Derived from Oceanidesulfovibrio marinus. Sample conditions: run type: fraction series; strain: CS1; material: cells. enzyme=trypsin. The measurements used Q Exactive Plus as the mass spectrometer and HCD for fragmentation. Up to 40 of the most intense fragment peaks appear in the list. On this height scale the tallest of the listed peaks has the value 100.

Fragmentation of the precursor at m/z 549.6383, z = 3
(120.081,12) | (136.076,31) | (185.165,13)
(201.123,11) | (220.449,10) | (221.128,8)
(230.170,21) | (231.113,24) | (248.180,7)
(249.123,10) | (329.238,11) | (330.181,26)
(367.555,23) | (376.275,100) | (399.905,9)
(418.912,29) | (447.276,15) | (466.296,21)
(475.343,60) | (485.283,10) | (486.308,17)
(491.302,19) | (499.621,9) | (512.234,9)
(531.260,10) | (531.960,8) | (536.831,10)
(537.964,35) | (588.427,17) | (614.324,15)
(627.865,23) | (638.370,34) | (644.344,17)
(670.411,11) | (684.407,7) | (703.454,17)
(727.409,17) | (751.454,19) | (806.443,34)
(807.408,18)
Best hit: [+229.1629]-DGEIYIIEVNPR
Confidence in the match: high
Elemental formula: C71[13C]4H120N17[15N]O23
Precursor error: +3.2 ppm
Matched intensity: 17%
Protein match: Carbamoyl phosphate synthase large chain (carB, A0ABX6NID7)
Position in protein: 852-863
Assignments: 485.28: y4; 614.32: y5; 727.41: y6; 531.26: b3; 644.34: b4; 807.41: b5; 136.08: imm Y; 230.17: tag ion